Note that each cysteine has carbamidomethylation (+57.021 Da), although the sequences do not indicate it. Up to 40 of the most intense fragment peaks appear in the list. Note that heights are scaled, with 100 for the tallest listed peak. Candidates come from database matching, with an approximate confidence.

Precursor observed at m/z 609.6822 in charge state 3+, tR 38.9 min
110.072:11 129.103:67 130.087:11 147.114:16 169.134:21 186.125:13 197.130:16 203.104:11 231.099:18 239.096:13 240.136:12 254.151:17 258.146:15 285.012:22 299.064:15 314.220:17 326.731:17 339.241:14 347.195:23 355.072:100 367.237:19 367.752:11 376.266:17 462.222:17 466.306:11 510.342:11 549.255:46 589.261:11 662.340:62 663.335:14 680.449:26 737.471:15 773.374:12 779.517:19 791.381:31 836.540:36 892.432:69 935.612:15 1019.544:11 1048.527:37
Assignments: 147.114 (y1); 347.195 (y3); 462.222 (y4); 549.255 (y5); 662.340 (y6); 791.381 (y7); 892.432 (y8); 1048.527 (y10); 186.125 (b2); 314.220 (b3); 510.342 (b5); 680.449 (b7); 779.517 (b8); 836.540 (b9); 935.612 (b10); 129.103 (y1-H2O); 130.087 (y1-NH3); 258.146 (y2-H2O); 773.374 (y7-H2O); 169.134 (int PV-CO); 197.130 (int PV); 203.104 (int TE-CO); 231.099 (int TE); 254.151 (int PVG); 367.237 (int PVGL); 466.306 (int PVGLV)
Suggested sequence: KGKPVGLVGVTELSDAQ(deam)K (prob. 99%)
Elemental formula: C80H139N21O27
Matched intensity: 70%
Bond coverage: 13 of 17
Protein match: SURP and G-patch domain-containing protein 1 (SUGP1, Q8IWZ8)
Protein positions: 425-442
Organism: Homo sapiens
Measured neutral mass: 1826.025 Da
Residues whose order the peaks leave open: K1-G2, P4-V5, G6-L7, A16-Q17

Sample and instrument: Sample from Homo sapiens. Fragmentation type: HCD.